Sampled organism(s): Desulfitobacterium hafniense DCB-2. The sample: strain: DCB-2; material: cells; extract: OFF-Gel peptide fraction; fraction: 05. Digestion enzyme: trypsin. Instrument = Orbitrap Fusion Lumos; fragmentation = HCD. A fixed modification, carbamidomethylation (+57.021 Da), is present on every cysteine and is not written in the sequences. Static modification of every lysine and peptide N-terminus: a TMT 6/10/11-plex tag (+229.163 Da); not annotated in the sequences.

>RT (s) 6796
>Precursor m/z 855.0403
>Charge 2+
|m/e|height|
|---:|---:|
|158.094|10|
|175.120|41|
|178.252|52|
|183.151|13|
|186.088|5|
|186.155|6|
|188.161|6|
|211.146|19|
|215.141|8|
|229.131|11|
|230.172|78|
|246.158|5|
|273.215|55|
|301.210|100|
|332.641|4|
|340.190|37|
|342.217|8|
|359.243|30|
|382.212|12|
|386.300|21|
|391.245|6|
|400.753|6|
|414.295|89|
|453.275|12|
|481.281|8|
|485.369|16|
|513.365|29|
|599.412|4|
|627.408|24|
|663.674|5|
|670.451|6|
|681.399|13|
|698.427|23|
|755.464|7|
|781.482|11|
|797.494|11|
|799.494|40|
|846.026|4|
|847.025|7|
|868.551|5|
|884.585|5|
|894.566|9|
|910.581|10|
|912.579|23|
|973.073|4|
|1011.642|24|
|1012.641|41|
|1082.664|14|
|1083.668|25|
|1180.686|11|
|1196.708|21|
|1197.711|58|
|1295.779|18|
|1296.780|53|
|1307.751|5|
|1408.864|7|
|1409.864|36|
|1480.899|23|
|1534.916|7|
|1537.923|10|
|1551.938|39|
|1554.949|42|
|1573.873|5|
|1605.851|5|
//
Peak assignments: 175.120 (y1 +R), 246.158 (y2 +A), 359.243 (y3 +I), 698.427 (y6 +PLE), 797.494 (y7 +V), 910.581 (y8 +L), 1082.664 (y10 +AT), 1196.708 (y11 +N), 1295.779 (y12 +V), 1408.864 (y13 +L), 301.210 (b1 +A), 414.295 (b2 +L), 513.365 (b3 +V), 627.408 (b4 +N), 799.494 (b6 +AT), 912.579 (b7 +L), 1011.642 (b8 +V), 158.094 (y1-17), 229.131 (y2-17), 342.217 (y3-17), 681.399 (y6-17), 781.482 (b6-18), 894.566 (b7-18), 273.215 (a1), 386.300 (a2), 485.369 (a3), 599.412 (a4), 884.585 (a7), 846.026 (precursor-18^2+), 183.151 (internal PL-28), 186.088 (internal NA), 211.146 (internal PL), 215.141 (internal TL), 340.190 (internal PLE), 453.275 (internal PLEI), 230.172 (intact tag)
Proposed sequence: ALVNATLVPLEIAR
Est. probability: 99%
Other candidates: none found
Chemical formula: C75[13C]4H138N19[15N]O21
Precursor mass error: +12.3 ppm
Explained intensity: 63%
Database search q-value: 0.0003
Residues whose order the peaks leave open: A5-T6, P9-E11